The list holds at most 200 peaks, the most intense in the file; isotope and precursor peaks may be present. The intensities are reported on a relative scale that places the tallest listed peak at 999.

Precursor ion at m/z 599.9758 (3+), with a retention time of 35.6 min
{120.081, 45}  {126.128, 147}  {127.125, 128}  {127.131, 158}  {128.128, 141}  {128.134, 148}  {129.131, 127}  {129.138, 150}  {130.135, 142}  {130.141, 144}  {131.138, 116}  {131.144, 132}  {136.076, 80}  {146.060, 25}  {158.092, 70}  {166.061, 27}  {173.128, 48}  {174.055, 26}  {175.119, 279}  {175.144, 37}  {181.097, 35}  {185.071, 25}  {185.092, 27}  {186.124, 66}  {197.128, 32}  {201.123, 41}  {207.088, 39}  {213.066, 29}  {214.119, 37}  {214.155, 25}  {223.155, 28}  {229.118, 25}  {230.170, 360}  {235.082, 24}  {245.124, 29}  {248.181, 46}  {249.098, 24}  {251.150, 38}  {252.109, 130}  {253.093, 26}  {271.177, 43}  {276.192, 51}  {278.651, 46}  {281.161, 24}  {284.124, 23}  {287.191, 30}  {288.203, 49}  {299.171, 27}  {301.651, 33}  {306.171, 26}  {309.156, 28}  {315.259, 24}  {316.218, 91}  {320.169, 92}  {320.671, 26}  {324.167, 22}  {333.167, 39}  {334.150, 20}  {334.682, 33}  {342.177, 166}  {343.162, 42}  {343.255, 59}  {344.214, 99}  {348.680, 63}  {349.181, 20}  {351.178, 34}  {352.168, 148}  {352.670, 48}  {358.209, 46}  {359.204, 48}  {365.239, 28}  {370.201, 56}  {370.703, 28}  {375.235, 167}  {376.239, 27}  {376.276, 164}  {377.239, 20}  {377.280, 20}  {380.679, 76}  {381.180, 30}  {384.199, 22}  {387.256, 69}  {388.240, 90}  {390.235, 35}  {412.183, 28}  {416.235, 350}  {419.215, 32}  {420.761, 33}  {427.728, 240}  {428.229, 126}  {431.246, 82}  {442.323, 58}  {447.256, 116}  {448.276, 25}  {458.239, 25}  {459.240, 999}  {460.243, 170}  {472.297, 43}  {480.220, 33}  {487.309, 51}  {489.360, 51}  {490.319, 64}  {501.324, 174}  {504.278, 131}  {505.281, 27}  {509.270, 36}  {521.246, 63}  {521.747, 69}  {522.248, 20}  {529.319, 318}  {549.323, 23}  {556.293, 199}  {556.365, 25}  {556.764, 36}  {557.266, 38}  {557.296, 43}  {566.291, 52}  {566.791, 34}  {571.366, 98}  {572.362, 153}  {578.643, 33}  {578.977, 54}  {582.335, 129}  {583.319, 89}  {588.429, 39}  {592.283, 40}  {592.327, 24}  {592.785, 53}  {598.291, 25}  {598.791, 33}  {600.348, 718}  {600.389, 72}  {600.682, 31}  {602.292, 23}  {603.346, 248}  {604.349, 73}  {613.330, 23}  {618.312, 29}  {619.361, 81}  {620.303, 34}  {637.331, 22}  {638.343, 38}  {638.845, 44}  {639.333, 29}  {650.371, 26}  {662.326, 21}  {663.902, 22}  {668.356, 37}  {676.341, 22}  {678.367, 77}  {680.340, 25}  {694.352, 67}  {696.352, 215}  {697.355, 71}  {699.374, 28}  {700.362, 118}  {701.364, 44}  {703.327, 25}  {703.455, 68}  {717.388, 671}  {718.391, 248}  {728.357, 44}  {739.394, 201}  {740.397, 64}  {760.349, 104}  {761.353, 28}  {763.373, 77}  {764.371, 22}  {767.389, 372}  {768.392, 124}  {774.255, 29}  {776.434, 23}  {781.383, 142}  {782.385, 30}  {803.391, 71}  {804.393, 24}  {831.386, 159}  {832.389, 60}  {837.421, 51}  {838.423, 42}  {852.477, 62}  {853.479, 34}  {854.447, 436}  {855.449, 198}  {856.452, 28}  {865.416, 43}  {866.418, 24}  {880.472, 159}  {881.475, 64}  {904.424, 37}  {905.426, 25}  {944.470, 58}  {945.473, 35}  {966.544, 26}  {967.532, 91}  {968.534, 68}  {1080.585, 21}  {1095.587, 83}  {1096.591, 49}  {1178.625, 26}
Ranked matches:
1. [+229.1629]-NDPM[+15.9949]GAIHNVESLR, probability 99%
Modifications: a TMT 6/10/11-plex tag on the N-terminus and oxidation on M4
Calculated monoisotopic mass: 1796.9042 Da
Explained intensity: 57%
From protein: Mitochondrial chaperone BCS1 (Bcs1l, A6JVV4)
Organism: Rattus norvegicus
Precursor neutral mass: 1796.906 Da
Order not shown by the fragments: none
Annotation:
175.119 y1
288.203 y2
375.235 y3
504.278 y4
603.346 y5
717.388 y6
854.447 y7
427.728 y7++
967.532 y8
1095.587 y10
344.214 b1
459.240 b2
556.293 b3
703.327 b4
760.349 b5
831.386 b6
944.470 b7
598.291 b9++
158.092 y1-NH3
271.177 y2-NH3
358.209 y3-NH3
699.374 y6-H2O
700.362 y6-NH3
837.421 y7-NH3
419.215 y7-NH3++
1178.625 y11-CH4SO
639.333 b4-CH4SO
696.352 b5-CH4SO
767.389 b6-CH4SO
880.472 b7-CH4SO
803.391 b13-H2O++
316.218 a1
431.246 a2
578.643 parent-CH4SO+++
173.128 internal-SL-CO
186.124 internal-NV-CO
201.123 internal-SL
214.119 internal-NV
223.155 internal-IH-CO
229.118 internal-VE
251.150 internal-IH
252.109 internal-HN
343.162 internal-NVE
351.178 internal-HNV
480.220 internal-HNVE
230.170 intact tag
126.128 tag reporter
127.125 tag reporter
127.131 tag reporter
128.128 tag reporter
128.134 tag reporter
129.131 tag reporter
129.138 tag reporter
130.135 tag reporter
130.141 tag reporter
131.138 tag reporter
131.144 tag reporter
376.239 y3 isotope
428.229 y7++ isotope
460.243 b2 isotope
505.281 y4 isotope
578.977 parent-CH4SO+++ isotope
598.791 b9++ isotope
604.349 y5 isotope
697.355 b5-CH4SO isotope
701.364 y6-NH3 isotope
718.391 y6 isotope
761.353 b5 isotope
768.392 b6-CH4SO isotope
832.389 b6 isotope
838.423 y7-NH3 isotope
855.449 y7 isotope
856.452 y7 2nd isotope
881.475 b7-CH4SO isotope
945.473 b7 isotope
968.534 y8 isotope
1096.591 y10 isotope

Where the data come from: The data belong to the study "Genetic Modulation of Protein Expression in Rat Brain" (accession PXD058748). Sample organism: Rattus norvegicus. Conditions of this sample: material: whole brain. Proteins were proteolysed with trypsin. MS2 spectra: HCD, acquired on Orbitrap Fusion.